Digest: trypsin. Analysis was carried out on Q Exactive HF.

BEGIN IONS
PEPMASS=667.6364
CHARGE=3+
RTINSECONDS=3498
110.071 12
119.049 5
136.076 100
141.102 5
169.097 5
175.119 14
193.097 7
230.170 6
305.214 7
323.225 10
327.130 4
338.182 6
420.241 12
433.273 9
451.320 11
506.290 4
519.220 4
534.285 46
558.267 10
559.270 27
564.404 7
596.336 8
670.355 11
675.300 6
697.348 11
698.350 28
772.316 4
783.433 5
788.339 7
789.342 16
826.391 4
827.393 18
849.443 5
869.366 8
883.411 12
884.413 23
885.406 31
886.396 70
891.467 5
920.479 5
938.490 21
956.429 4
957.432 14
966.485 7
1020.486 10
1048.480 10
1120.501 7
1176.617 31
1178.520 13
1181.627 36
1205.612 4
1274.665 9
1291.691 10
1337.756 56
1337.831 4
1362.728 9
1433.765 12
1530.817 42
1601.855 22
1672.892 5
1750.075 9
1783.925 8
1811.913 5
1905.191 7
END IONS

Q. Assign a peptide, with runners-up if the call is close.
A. [TMTpro]-DNYEGYAPNDGYYR [0.99]

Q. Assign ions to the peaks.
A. 175.119 [y1], 338.182 [y2], 558.267 [y4], 420.241 [b1], 534.285 [b2], 697.348 [b3], 826.391 [b4], 883.411 [b5], 506.290 [a2], 327.130 [internal PND], 136.076 [imm. Y], 305.214 [cleaved tag]

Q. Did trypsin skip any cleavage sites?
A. Missed cleavages: none.